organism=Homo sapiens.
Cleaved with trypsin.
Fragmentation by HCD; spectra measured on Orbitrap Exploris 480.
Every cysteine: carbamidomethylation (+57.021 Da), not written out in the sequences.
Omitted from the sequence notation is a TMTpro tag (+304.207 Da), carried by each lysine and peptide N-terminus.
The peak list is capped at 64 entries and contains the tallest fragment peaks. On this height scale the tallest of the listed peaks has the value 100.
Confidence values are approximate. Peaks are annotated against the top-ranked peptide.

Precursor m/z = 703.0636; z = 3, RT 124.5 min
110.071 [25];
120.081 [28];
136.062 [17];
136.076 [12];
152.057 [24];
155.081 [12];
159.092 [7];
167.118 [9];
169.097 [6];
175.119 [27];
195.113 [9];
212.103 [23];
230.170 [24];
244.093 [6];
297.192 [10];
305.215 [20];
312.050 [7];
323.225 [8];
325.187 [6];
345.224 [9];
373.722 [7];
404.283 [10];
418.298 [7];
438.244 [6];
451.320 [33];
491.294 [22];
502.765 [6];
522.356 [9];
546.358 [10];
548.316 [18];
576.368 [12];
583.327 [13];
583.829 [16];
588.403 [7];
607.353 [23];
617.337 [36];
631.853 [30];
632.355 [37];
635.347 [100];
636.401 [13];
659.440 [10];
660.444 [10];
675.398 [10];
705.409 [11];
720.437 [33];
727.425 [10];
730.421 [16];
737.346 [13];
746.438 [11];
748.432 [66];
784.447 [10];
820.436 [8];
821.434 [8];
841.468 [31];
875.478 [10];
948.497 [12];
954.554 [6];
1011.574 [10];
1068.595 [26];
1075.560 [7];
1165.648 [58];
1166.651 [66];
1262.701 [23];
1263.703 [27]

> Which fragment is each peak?
155.081: int PG
159.092: immonium W
167.118: int PP-CO
175.119: y1
195.113: int PP
212.103: int PGG
305.215: tag ion
325.187: int PGGL
345.224: y3
491.294: b1
548.316: b2
583.327: y12 2+
583.829: y12 2+ isotope
607.353: a3
617.337: b3-H2O
631.853: y13 2+
632.355: y13 2+ isotope
635.347: b3
720.437: a4
727.425: y6
730.421: b4-H2O
748.432: b4
784.447: y7
841.468: y8
954.554: y9
1011.574: y10
1068.595: y11
1165.648: y12
1166.651: y12 isotope
1262.701: y13
1263.703: y13 isotope

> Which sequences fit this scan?
WGSLPPPGGLGGPWVAVR
Confidence: very high
Another precursor seems to contribute: GTLEDQIIQANPALEAFGNAK (4+), giving y1 451.320, y2 522.356, b3 576.368, y3 636.401, b4 705.409, b5 820.436, b6 948.497